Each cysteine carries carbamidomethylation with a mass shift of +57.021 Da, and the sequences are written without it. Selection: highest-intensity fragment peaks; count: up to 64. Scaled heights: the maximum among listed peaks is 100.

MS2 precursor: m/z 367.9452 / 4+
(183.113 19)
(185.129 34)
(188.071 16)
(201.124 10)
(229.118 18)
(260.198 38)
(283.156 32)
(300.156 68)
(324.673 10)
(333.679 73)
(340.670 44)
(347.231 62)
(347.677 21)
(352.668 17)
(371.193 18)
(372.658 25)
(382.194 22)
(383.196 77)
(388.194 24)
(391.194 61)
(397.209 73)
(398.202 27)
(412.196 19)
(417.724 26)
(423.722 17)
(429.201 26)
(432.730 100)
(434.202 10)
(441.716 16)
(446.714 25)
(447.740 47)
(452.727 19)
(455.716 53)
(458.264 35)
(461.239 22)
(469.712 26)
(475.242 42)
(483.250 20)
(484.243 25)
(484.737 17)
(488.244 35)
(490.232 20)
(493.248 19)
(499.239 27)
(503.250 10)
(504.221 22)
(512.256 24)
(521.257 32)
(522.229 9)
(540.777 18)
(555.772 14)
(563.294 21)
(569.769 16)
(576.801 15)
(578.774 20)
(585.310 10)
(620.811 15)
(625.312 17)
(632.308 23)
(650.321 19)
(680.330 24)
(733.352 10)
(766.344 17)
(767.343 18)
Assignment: ALDAIIASVTESLK and a calcium ion in place of two protons (+37.947 Da), position not fixed by the fragments
Confidence: 40%
Other candidates: none
Measured neutral mass: 1467.752 Da
Peak assignments: 260.198 -> y2; 347.231 -> y3; 493.248 -> y9²⁺; 585.310 -> y11²⁺; 185.129 -> b2; 300.156 -> b3; 371.193 -> b4; 484.243 -> y9-H2O²⁺; 484.737 -> y9-NH3²⁺; 576.801 -> y11-NH3²⁺

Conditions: Sample details: organism: Escherichia coli prey with Bdellovibrio bacteriovorus predator; strain: B. bacteriovorus HD100 Δbd0875 on E. coli S17-1; material: empty bdelloplasts enriched by Percoll gradient; genotype: predator deletion of bd0875 (MIDAS adhesin). Enzymatic digestion was performed using trypsin. Acquired on Q Exactive with HCD.